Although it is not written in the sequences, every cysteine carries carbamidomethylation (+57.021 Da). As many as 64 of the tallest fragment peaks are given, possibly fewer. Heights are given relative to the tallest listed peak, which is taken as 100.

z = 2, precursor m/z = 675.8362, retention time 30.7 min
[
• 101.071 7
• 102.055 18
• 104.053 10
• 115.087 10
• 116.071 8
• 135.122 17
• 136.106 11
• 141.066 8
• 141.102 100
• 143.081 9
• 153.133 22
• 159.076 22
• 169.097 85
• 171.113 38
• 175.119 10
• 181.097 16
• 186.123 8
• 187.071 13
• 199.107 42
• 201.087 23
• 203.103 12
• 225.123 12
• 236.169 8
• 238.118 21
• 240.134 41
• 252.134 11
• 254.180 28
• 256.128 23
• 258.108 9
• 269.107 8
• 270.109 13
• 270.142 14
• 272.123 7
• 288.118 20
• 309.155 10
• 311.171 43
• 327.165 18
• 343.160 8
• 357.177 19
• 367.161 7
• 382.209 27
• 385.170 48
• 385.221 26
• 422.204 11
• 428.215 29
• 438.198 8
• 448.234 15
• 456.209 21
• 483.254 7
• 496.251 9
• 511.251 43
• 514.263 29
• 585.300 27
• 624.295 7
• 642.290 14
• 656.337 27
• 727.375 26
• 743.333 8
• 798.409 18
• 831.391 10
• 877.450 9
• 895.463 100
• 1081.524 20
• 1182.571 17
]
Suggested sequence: unassigned
Precursor neutral mass: 1349.658 Da

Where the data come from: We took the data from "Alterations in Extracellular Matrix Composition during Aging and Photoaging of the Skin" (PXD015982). Species sampled: Homo sapiens. The study examines how intrinsic aging and photoaging change the proteomic composition of the human dermal extracellular matrix. Skin from six donors in two groups (likely young and aged) was sampled at the hip, the inner arm (sun-protected) and the forearm (sun-exposed). Each sample was split into sequential cellular, soluble ECM and insoluble ECM fractions, which were analysed separately. Recorded for this sample: material: skin, forearm (sun-exposed). Protease: trypsin. Analysis was carried out on LTQ Orbitrap Velos.